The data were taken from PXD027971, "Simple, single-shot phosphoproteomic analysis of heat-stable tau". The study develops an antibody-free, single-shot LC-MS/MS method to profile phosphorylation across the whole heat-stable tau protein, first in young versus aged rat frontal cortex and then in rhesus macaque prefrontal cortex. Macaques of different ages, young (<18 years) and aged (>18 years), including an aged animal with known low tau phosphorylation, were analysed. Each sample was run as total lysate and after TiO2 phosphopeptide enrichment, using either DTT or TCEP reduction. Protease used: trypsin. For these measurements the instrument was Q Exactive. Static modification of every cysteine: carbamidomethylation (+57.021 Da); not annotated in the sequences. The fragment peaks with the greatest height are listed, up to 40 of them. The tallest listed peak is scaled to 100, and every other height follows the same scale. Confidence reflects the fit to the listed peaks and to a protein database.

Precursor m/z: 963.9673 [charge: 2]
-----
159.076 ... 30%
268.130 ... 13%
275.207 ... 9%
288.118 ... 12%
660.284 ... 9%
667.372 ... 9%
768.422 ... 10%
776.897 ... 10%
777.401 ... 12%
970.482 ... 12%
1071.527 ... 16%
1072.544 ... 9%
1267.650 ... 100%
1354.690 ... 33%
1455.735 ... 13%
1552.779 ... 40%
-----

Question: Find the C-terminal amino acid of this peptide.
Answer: Lysine, i.e. K.

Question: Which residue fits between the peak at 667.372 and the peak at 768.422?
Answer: Subtraction gives 101.050, which matches the residue mass of threonine (T) (101.048).

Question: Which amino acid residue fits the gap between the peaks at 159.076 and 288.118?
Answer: The distance between the peaks is 129.042, which fits the residue mass of glutamate (E), 129.043.

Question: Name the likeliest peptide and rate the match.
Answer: SAESPTSPVTSDTGSTFKK 0.99

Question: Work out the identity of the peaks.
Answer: 1267.65 is y12+; 1552.78 is y15+; 1354.69 is y13+; 159.08 is b2+; 1071.53 is y10+; 1455.74 is y14+; 288.12 is b3+; 777.40 is y15++ isotope; 970.48 is y9+; 776.90 is y15++; 768.42 is y7+; 667.37 is y6+; 660.28 is b7+; 275.21 is y2+

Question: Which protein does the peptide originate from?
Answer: A-kinase anchoring protein 12 (AKAP12, F7FKM0, Macaca mulatta), residues 281 to 299 (shared; other genes: 1).

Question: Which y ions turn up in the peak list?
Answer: y2, y6, y7, y9, y10, y12, y13, y14 and y15.

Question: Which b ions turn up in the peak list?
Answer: b2, b3 and b7.

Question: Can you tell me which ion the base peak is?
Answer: Assignment for m/z 1267.650: y12+, i.e. the last 12 residues (PVTSDTGSTFKK), charge 1+.